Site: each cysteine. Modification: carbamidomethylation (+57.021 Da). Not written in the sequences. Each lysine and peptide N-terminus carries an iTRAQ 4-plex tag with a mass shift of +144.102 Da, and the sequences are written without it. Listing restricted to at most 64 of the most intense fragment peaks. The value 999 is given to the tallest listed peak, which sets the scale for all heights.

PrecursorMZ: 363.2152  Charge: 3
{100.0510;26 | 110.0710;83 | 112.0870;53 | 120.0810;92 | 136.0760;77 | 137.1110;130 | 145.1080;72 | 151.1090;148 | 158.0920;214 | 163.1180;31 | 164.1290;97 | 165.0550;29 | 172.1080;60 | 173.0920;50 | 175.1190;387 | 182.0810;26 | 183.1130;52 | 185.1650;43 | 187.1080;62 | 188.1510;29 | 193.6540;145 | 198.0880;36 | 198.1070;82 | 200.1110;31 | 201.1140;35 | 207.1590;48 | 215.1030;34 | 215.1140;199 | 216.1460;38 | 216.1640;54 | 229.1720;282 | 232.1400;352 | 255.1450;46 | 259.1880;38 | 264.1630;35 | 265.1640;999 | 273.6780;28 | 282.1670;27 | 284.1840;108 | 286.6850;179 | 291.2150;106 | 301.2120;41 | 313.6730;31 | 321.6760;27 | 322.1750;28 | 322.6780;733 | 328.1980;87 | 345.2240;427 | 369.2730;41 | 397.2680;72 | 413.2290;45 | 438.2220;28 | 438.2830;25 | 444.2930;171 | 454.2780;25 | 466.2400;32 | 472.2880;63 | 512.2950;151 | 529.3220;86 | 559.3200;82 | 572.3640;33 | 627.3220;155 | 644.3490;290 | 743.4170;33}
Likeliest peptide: RIDDVLGR
Reliability: very high, 99%
Modified residues: only the fixed ones
Formula: C43[13C]3H82N15[15N]O14
Error: -2.7 ppm
Matched intensity: 66%
Cleavages seen: 6 of 7
Protein's organism: Mus musculus
Identified fragments:
y1 175.12
y2 232.14
y3 345.22
y4 444.29
y5 559.32
b1 301.21
b1++ 151.11
b3 529.32
b3++ 265.16
b4 644.35
b4++ 322.68
b5 743.42
y1-NH3 158.09
y2-NH3 215.11
y3-NH3 328.20
b2-NH3 397.27
b3-NH3 512.30
b4-NH3 627.32
b4-H2O++ 313.67
DV-CO internal 187.11
DV internal 215.10
imm R-NH3 112.09
intact tag 145.11

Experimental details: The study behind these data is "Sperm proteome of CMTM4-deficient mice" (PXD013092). The material is from Mus musculus. Sample conditions: material: sperm; itraq mix: Cmtm4 knockout and wild type. The digesting enzyme was trypsin. Tandem mass spectra were obtained on Q Exactive.